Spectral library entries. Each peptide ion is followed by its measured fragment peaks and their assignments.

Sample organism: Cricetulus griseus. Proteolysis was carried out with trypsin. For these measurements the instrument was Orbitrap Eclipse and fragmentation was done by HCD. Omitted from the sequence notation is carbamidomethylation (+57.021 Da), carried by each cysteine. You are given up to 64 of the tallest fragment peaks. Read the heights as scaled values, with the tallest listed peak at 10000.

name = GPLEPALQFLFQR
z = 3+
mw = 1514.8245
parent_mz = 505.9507
[129.066]=228
[141.102]=267 int. PA-CO
[155.082]=1021 b2
[169.097]=727 int. PA
[175.119]=1395 y1
[181.627]=535
[183.149]=269 int. PL-CO
[211.144]=282 int. PL
[225.627]=277 y3(2+)
[233.165]=881 int. FL-CO
[240.171]=388 a3
[242.150]=566 int. LQ
[243.134]=214 int. LE
[261.160]=411 int. FL
[268.166]=726 b3
[276.135]=421 int. QF
[282.168]=218 y4(2+)
[282.182]=452 int. PAL
[286.151]=659 y2-NH3
[299.208]=480
[300.063]=354
[301.060]=289
[303.178]=1311 y2
[339.203]=276
[340.188]=633 int. PLE
[355.703]=267 y5(2+)
[365.219]=224
[369.214]=670 a4
[372.193]=221
[379.199]=216 b4-H2O
[397.209]=2325 b4
[403.725]=217
[410.241]=1186 int. PALQ
[410.728]=1067
[415.210]=211
[418.036]=248
[419.997]=289
[423.224]=267
[433.220]=573 y3-NH3
[436.256]=232
[450.247]=8745 y3
[465.272]=291
[494.262]=369 b5
[512.288]=222
[515.332]=262
[537.305]=516 a6
[547.289]=518 b6-H2O
[557.308]=250 int. PALQF
[560.320]=687 y9(2+)
[563.331]=6064 y4
[565.299]=5034 b6
[650.389]=743 a7
[660.374]=302 b7-H2O
[678.384]=3049 b7
[693.372]=237 y5-NH3
[695.410]=419
[710.400]=10000 y5
[789.419]=203 b8-NH3
[806.442]=2294 b8
[821.432]=2057 y6-NH3
[838.458]=2148 y6
[936.487]=243 b9-NH3
[951.542]=523 y7
[953.510]=1005 b9
//
P(correct): 99%

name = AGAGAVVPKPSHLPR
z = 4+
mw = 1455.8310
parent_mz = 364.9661
[129.066]=2012 b2
[129.102]=3860
[143.118]=380 int. AV-CO
[155.082]=705
[156.077]=2360
[166.061]=551
[171.113]=441 int. AV
[171.150]=779
[175.119]=727 y1
[183.113]=708
[186.088]=1130 int. GAG
[197.129]=243 int. VP
[200.103]=636 b3
[207.125]=358
[214.143]=328
[226.156]=3059 int. PK
[228.135]=1987 int. GAV
[229.130]=623 a4
[235.120]=1567
[254.151]=297
[255.146]=650 y2-NH3
[257.125]=717 b4
[261.662]=463 y4(2+)
[262.669]=291
[266.125]=381
[271.177]=331
[272.173]=1113 y2
[299.659]=281
[300.168]=294 a5
[311.172]=247
[311.189]=251 y8(3+)
[317.178]=2769
[322.170]=370
[328.162]=445 b5
[328.199]=267
[353.704]=2068 y6(2+)
[356.194]=314
[363.179]=545
[368.230]=324 y3-NH3
[379.210]=384
[385.257]=676 y3
[407.205]=241
[417.752]=945 y7(2+)
[435.236]=432 int. PSHL
[455.273]=791
[458.299]=306
[466.278]=3000 y8(2+)
[476.263]=552
[478.278]=1109
[479.262]=687
[496.289]=575
[515.813]=1130 y9(2+)
[522.316]=522 y4
[541.347]=1346
[575.332]=283
[609.348]=693 y5
[616.368]=663
[629.376]=420 y12(2+)
[633.348]=710
[688.390]=307 y6-H2O
[689.380]=248 y6-NH3
[706.400]=10000 y6
[834.496]=731 y7
[931.548]=3569 y8
//
P(correct): 99%